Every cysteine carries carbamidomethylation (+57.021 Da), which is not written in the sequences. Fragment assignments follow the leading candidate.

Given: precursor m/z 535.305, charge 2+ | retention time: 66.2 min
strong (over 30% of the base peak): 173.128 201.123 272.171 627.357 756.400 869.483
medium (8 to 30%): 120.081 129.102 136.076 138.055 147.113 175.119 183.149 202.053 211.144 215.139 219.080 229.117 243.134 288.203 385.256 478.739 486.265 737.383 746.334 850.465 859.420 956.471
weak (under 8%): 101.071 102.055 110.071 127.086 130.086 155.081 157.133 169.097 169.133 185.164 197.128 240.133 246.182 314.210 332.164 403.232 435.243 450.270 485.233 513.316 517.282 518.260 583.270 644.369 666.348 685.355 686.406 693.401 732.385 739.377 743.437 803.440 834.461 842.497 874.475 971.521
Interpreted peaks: [(101.071, "immonium Q"), (102.055, "immonium E"), (173.128, "a2"), (175.119, "y1"), (201.123, "b2"), (215.139, "internal LE-CO"), (243.134, "internal LE"), (272.171, "y2"), (314.210, "b3"), (385.256, "y3"), (435.243, "y7 2+"), (485.233, "internal LENQ"), (513.316, "y4"), (627.357, "y5"), (685.355, "b6"), (739.377, "y6-NH3"), (756.400, "y6"), (869.483, "y7")]
Match: SILENQIPR (prob. 0.99)
Explained intensity: 52%
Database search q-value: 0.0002
Order not fixed by the main ion series: S1-I2
Another precursor seems to contribute: LPLYSGYEK (2+, m/z 535.28): y1 147.113, b2 211.144, y5 583.270, y6 746.334, y7 859.420, y8 956.471

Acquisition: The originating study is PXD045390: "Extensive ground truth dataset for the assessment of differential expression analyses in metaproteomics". Peptides were produced with trypsin as the protease. Spectra from Orbitrap Exploris 480, fragmentation method HCD.